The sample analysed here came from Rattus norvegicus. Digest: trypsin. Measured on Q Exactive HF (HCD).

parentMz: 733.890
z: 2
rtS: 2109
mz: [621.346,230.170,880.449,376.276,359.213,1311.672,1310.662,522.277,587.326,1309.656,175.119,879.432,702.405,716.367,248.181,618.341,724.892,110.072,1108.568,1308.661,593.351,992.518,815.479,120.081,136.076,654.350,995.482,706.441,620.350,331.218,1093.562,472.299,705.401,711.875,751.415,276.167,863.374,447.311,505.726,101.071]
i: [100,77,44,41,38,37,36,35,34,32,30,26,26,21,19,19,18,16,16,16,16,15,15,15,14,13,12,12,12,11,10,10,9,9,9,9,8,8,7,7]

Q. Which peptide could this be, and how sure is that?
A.
1) [+229.1629]-EIDEYITQAR (99%)

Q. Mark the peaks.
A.
m/z 230.170: cleaved tag
m/z 880.449: y7
m/z 359.213: b1
m/z 587.326: b3
m/z 175.119: y1
m/z 879.432: b5
m/z 716.367: b4
m/z 724.892: prec-H2O++
m/z 1108.568: y9
m/z 992.518: b6
m/z 136.076: imm. Y
m/z 995.482: y8
m/z 331.218: a1
m/z 1093.562: b7
m/z 472.299: b2
m/z 751.415: y6
m/z 101.071: imm. Q

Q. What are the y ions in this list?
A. y1, y6, y7, y8 and y9.

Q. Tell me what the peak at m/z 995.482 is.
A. Ion y8 is the peak at m/z 995.482: the last 8 residues (DEYITQAR), charge 1+.

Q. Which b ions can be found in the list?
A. b1, b2, b3, b4, b5, b6 and b7.

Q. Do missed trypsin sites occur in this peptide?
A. Zero missed sites.